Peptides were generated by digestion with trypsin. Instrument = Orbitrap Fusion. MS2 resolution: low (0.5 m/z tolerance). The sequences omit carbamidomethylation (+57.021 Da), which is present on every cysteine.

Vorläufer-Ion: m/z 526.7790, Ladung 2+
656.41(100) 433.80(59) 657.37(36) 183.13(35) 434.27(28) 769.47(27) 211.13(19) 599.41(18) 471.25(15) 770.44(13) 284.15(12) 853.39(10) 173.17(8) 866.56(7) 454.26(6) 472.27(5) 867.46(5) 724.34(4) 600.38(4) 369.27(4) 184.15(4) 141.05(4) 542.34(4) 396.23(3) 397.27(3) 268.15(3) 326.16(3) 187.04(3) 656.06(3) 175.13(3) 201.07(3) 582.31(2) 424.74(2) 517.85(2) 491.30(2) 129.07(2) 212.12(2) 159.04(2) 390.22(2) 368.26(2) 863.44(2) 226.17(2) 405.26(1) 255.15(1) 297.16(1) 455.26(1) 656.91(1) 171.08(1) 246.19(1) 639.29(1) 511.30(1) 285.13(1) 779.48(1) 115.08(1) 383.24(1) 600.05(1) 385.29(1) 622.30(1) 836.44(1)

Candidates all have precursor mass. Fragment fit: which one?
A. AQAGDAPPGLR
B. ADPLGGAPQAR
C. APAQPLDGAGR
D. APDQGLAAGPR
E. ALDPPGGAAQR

Answer: B
Match counts for b and y ions: 3 for A, 17 for B, 3 for C, 8 for D and 5 for E.

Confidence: very strong
Peaks accounted for: 175.13 y1, 187.04 b2, 284.15 b3, 369.27 a4, 397.27 b4, 433.80 y9 2+, 471.25 y4, 472.27 y4 M+1, 491.30 y10 2+, 511.30 b6, 517.85 p-H2O 2+, 542.34 y5, 599.41 y6, 656.41 y7, 769.47 y8, 770.44 y8 M+1, 866.56 y9, 867.46 y9 M+1